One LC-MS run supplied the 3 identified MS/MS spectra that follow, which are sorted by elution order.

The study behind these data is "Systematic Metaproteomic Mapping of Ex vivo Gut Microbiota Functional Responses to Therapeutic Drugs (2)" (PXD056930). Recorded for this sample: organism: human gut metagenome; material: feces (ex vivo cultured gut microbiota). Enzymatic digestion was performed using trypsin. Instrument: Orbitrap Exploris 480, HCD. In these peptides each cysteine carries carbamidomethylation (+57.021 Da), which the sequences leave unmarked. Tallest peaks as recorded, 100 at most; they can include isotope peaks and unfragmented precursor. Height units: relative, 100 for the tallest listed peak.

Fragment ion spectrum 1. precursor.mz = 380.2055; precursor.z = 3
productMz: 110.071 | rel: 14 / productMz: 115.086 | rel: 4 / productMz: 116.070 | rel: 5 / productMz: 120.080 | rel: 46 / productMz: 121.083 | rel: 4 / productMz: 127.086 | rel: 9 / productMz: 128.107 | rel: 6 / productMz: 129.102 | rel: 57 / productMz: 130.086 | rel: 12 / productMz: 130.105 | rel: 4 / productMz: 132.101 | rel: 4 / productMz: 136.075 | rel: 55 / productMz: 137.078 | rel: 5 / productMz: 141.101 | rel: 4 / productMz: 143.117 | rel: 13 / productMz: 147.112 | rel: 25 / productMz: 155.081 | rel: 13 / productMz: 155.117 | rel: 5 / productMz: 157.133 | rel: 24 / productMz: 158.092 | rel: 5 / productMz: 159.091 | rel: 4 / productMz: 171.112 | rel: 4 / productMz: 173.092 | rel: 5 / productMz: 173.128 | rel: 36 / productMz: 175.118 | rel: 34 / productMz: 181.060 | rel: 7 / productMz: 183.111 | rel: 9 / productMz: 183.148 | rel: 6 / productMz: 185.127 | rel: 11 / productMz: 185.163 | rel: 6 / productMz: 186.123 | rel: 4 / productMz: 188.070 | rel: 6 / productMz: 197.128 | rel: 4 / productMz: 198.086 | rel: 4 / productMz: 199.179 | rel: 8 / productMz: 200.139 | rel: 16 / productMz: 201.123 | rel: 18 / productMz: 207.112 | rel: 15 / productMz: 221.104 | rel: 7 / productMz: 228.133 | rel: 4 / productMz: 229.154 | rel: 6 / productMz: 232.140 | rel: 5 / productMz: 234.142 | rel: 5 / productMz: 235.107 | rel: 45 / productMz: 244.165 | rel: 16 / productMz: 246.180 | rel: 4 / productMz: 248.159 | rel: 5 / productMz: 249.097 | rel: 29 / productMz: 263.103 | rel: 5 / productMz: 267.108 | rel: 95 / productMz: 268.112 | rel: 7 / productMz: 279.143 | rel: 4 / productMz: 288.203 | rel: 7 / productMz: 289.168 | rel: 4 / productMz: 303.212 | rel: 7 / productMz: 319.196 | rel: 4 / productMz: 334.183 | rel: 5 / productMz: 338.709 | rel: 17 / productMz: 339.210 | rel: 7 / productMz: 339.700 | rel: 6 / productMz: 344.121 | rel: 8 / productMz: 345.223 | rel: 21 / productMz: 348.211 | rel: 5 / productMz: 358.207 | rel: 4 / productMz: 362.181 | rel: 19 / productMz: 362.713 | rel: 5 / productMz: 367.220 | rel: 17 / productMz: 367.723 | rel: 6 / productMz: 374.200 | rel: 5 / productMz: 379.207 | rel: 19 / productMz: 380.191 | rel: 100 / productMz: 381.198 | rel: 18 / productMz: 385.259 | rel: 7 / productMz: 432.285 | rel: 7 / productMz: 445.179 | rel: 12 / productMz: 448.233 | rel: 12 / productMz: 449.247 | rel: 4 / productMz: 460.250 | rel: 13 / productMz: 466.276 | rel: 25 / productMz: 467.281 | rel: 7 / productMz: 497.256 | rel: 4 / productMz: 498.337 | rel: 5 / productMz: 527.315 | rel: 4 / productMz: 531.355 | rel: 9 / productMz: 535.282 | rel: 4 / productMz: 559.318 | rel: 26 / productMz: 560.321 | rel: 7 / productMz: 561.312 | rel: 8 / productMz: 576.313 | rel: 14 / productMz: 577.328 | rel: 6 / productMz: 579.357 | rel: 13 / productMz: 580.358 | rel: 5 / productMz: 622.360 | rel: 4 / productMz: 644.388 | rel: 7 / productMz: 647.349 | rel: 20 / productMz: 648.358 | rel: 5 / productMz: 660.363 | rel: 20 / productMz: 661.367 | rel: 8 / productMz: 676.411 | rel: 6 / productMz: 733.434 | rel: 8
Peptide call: QNYGPLYKR
Match confidence: very strong, 99%
Competing matches: -
Error: +1.4 ppm; Neutral mass: 1137.595 Da
Peak labels: 136.075 (imm. Y), 137.078 (imm. Y 13C), 158.092 (y1-17), 175.118 (y1), 303.212 (y2), 338.709 (y5^2), 339.210 (y5^2 13C), 367.220 (y6^2), 367.723 (y6^2 13C), 374.200 (precursor-18^3), 445.179 (b4-18), 449.247 (y3-17), 466.276 (y3), 467.281 (y3 13C), 497.256 (y8-17^2), 579.357 (y4), 580.358 (y4 13C), 676.411 (y5), 733.434 (y6)

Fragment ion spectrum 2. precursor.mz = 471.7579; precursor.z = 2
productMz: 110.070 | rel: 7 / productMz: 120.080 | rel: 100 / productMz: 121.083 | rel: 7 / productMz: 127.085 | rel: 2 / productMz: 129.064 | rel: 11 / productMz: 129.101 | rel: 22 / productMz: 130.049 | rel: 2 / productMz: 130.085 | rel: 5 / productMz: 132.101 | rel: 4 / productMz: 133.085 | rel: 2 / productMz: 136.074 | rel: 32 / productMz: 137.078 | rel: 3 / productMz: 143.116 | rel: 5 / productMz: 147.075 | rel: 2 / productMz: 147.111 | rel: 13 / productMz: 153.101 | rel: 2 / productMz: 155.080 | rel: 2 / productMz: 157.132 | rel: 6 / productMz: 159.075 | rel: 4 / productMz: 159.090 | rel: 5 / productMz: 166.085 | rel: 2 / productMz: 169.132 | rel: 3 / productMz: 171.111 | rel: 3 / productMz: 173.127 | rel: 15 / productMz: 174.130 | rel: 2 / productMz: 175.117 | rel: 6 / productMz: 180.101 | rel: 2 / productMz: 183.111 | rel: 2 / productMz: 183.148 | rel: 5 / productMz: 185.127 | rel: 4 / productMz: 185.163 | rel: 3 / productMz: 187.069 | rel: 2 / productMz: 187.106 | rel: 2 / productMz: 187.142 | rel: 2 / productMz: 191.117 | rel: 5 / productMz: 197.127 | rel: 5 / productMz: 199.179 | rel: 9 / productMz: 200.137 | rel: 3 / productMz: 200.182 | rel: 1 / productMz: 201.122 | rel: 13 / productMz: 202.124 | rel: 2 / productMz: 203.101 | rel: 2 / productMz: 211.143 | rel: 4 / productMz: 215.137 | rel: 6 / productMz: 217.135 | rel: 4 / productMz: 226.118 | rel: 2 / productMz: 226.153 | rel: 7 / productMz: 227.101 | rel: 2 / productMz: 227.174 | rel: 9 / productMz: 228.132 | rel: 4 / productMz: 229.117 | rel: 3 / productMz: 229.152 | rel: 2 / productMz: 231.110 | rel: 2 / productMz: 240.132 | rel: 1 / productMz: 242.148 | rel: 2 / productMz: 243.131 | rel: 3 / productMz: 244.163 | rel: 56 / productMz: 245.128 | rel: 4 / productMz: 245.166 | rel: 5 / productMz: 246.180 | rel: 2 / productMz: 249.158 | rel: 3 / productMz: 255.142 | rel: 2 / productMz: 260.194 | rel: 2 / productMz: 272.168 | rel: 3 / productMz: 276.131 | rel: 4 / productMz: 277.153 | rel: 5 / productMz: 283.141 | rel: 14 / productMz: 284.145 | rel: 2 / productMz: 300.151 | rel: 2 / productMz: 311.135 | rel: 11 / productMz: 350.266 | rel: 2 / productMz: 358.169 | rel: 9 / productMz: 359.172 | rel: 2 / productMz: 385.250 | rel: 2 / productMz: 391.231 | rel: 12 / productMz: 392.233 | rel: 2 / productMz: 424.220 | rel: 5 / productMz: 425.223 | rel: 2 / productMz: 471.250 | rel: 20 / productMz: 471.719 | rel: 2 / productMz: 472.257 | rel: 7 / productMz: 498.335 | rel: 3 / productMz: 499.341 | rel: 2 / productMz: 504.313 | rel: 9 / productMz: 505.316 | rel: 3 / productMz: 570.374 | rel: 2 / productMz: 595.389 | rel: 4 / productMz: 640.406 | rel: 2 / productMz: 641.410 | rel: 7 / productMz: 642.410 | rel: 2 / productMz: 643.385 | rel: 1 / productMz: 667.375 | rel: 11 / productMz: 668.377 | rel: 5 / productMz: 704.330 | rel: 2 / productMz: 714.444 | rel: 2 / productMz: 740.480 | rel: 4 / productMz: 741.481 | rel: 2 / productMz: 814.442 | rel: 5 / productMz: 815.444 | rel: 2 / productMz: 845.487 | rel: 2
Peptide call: GAFYLFPK
Match confidence: very strong, 99%
Competing matches: -
Error: +0.2 ppm; Neutral mass: 941.501 Da
Peak labels: 120.080 (imm. F), 121.083 (imm. F 13C), 129.064 (b2), 129.101 (y1-18), 130.085 (y1-17), 136.074 (imm. Y), 137.078 (imm. Y 13C), 147.111 (y1), 226.153 (y2-18), 244.163 (y2), 245.128 (int(FP)), 245.166 (y2 13C), 249.158 (int(YL-28)), 276.131 (b3), 277.153 (int(YL)), 283.141 (int(FY-28)), 284.145 (int(FY-28) 13C), 311.135 (int(FY)), 391.231 (y3), 392.233 (y3 13C), 424.220 (int(FYL)), 425.223 (int(FYL) 13C), 504.313 (y4), 505.316 (y4 13C), 667.375 (y5), 668.377 (y5 13C), 814.442 (y6), 815.444 (y6 13C)

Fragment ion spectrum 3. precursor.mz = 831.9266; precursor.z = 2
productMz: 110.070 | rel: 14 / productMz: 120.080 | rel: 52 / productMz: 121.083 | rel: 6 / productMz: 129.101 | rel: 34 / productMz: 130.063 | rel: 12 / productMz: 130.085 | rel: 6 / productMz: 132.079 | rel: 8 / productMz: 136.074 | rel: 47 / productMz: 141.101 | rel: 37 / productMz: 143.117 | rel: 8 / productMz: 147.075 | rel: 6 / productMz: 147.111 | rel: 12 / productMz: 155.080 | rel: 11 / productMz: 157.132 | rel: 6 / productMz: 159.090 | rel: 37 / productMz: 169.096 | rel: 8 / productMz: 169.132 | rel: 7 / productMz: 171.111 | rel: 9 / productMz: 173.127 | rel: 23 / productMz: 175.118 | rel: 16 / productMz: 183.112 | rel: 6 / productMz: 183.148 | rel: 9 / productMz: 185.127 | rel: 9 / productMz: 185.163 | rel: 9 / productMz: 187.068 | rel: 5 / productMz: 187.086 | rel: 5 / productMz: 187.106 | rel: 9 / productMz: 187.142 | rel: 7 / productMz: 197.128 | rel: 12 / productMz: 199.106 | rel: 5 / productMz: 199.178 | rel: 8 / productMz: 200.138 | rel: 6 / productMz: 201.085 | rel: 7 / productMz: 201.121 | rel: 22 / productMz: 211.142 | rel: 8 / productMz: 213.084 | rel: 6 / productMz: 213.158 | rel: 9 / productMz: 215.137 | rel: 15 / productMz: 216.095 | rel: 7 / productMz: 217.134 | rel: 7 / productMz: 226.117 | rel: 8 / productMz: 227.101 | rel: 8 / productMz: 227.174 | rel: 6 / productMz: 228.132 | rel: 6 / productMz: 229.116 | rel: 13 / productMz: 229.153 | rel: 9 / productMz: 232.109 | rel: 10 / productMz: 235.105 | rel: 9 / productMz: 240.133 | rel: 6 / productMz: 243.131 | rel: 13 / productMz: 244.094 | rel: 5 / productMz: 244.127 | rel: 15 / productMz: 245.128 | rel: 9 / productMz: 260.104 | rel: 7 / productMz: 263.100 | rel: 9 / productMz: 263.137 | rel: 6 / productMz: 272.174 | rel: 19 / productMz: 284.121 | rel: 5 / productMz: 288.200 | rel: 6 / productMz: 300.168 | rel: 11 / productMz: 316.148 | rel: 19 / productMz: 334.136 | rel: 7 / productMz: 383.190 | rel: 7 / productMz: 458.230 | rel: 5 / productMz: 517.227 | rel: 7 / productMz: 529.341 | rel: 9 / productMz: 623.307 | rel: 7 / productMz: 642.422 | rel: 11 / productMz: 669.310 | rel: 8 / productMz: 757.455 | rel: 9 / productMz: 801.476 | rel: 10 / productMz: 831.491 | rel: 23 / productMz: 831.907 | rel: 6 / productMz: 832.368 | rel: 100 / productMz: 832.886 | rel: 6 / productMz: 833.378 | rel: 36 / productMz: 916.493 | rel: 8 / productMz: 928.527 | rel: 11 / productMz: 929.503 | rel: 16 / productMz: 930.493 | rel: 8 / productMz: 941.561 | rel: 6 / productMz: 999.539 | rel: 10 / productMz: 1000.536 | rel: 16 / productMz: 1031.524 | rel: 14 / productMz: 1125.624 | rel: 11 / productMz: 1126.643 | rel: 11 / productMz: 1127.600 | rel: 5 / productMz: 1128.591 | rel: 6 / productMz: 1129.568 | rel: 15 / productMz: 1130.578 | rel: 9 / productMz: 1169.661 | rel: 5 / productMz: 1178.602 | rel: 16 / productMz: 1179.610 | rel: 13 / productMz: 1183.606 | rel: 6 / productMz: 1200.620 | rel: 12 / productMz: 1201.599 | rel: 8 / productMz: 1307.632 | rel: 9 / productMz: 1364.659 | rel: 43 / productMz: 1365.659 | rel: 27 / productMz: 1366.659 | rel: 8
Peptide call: SLDFAEAGDN[+0.9840]IGALLR
Match confidence: strong, 90%
Competing matches: -
Error: +7.6 ppm; Neutral mass: 1661.839 Da
Peak labels: 120.080 (imm. F), 121.083 (imm. F 13C), 173.127 (a2), 175.118 (y1), 183.112 (b2-18), 201.121 (b2), 288.200 (y2), 316.148 (b3), 334.136 (int(DFA)), 529.341 (y5), 642.422 (y6), 757.455 (y7), 929.503 (y9), 1000.536 (y10), 1129.568 (y11), 1130.578 (y11 13C), 1183.606 (y12-17), 1200.620 (y12)